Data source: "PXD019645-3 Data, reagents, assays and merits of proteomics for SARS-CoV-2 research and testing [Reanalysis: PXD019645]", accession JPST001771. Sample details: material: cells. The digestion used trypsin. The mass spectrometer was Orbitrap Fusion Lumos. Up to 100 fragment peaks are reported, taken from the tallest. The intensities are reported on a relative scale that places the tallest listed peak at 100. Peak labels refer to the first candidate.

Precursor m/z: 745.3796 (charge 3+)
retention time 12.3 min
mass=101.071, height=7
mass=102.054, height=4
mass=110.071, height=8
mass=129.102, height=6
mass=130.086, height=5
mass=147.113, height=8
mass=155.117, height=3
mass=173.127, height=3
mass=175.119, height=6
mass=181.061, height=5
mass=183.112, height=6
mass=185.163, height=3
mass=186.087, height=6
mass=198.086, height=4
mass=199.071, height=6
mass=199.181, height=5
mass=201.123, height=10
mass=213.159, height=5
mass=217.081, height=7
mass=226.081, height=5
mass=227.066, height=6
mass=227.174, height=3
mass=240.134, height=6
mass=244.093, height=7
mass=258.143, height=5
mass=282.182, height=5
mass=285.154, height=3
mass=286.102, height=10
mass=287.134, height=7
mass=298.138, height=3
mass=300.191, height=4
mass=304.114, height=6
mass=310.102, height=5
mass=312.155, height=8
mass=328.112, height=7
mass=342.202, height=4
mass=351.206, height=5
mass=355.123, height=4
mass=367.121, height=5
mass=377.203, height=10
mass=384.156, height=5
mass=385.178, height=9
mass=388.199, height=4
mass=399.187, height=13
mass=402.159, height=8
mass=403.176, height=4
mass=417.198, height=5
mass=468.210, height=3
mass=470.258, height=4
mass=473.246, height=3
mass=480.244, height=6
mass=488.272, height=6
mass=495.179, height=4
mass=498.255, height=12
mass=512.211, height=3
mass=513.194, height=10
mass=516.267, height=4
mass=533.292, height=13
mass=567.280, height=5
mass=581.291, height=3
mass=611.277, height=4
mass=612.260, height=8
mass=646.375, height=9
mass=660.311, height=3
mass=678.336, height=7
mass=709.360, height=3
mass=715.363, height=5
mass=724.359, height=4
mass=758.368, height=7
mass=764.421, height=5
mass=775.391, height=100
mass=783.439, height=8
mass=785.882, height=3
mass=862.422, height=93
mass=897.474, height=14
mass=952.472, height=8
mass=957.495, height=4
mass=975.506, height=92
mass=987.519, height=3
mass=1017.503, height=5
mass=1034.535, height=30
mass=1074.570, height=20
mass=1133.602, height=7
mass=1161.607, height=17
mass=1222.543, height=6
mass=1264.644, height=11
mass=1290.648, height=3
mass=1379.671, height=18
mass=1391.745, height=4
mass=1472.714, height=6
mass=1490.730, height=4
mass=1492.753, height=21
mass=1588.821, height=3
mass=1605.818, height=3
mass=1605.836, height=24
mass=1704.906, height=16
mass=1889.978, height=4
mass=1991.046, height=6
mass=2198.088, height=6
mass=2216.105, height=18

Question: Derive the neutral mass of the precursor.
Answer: Computed: 2233.117 Da. Method: (m/z − 1.00728) × 3.

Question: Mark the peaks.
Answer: 147.113 is y(1); 377.203 is y(3); 533.292 is y(5); 646.375 is y(6); 783.439 is y(7); 897.474 is y(8); 1034.535 is y(9); 1133.602 is y(10); 1264.644 is y(11); 1379.671 is y(12); 1492.753 is y(13); 1605.836 is y(14); 1704.906 is y(15); 1889.978 is y(17); 1991.046 is y(18); 244.093 is b(2); 402.159 is b(4); 129.102 is y(1)-H2O; 130.086 is y(1)-NH3; 258.143 is y(2)-H2O; 516.267 is y(5)-NH3; 1017.503 is y(9)-NH3; 1588.821 is y(14)-NH3; 226.081 is b(2)-H2O; 227.066 is b(2)-NH3; 328.112 is b(3)-NH3; 512.211 is b(5)-H2O; 513.194 is b(5)-NH3; 611.277 is b(6)-H2O; 612.260 is b(6)-NH3; 724.359 is b(7)-H2O; 952.472 is b(9)-H2O; 101.071 is a(1); 285.154 is internal GQV; 287.134 is internal TGQ; 342.202 is internal LLD; 102.054 is Imm-E; 110.071 is Imm-H

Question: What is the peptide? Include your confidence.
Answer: {"QDTGQVLLDMVHNHLGVTEK": "near certain"}